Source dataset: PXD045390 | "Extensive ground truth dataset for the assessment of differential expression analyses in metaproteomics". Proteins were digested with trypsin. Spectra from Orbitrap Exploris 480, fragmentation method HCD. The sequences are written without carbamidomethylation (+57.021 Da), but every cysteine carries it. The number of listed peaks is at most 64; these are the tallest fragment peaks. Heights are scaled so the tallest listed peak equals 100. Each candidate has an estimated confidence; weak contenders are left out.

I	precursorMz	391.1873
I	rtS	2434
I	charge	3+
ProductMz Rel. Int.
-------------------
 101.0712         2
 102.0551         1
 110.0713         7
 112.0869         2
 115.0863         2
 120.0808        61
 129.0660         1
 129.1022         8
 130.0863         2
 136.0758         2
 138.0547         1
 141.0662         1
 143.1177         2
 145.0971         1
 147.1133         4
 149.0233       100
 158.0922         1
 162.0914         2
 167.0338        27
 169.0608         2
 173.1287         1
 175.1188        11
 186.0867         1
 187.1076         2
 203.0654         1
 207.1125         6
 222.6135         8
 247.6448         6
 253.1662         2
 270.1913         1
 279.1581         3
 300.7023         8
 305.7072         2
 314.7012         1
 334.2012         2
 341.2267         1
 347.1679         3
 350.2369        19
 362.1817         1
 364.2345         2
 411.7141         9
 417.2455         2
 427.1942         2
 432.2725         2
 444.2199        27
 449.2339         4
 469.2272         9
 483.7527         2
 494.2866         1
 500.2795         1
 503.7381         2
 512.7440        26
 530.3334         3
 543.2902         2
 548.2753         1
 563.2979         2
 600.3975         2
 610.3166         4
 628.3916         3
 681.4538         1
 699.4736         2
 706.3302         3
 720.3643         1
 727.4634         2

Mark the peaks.
175.12 y1, 494.29 y3, 247.64 y3²⁺, 362.18 y5²⁺, 411.71 y6²⁺, 469.23 y7²⁺, 512.74 y8²⁺, 158.09 y1-NH3, 706.33 y5-NH3, 503.74 y8-H2O²⁺, 207.11 a2, 112.09 immonium R-NH3, 120.08 immonium F, 136.08 immonium Y

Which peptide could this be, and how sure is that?
FSDVNDYRR (99%)
Probable second peptide in the scan: FRKPVVPGDR [z=3] - 347.17 y3, 432.27 b3, 444.22 y4, 543.29 y5, 628.39 b5, 727.46 b6